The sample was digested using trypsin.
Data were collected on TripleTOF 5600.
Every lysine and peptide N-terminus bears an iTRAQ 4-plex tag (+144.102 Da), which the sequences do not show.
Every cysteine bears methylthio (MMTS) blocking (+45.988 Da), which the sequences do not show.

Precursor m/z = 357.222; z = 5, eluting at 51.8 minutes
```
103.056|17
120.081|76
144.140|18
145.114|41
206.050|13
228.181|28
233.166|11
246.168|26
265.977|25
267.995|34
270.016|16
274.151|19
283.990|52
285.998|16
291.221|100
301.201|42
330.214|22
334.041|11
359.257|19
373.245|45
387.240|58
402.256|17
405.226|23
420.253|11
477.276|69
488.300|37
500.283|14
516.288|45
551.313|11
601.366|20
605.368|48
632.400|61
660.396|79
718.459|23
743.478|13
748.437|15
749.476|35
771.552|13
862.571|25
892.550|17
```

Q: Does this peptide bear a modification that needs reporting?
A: No, nothing to report.

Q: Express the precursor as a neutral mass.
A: (m/z − 1.00728) × 5 = 1781.074 Da.

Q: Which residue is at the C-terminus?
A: Lysine (K).

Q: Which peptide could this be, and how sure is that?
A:
  EGGKLFLKGEK, almost certain

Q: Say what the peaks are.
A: y2 420.253; y3 477.276; y4 749.476; y5 862.571; b1 274.151; b4 660.396; b5++ 387.240; a4 632.400; Imm-F 120.081